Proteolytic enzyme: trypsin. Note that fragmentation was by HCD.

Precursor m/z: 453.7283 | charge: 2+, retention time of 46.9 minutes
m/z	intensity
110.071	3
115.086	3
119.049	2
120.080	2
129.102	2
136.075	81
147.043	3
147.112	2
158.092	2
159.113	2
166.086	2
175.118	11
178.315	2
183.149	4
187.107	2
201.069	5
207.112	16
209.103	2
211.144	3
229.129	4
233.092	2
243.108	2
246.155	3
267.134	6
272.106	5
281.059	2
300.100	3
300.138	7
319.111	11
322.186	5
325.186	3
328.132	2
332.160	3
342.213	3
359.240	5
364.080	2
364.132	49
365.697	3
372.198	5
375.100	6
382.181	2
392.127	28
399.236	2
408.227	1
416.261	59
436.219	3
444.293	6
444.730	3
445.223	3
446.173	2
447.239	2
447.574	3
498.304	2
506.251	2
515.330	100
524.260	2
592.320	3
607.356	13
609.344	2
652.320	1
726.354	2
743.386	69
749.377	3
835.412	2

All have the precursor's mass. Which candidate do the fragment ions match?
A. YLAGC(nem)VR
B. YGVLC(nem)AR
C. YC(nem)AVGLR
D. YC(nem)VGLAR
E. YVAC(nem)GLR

Best fit: D

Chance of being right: 99%
Interpreted peaks: Imm-Y = 136.075; y1-17 = 158.092; y1 = 175.118; y2-17 = 229.129; y2 = 246.155; internal-C(nem)V-28 = 300.138; internal-C(nem)V = 328.132; y3-17 = 342.213; y3 = 359.240; a2 = 364.132; y6^2 = 372.198; b2 = 392.127; y4-17 = 399.236; y4 = 416.261; y5-17 = 498.304; y5 = 515.330; y6-17 = 726.354; y6 = 743.386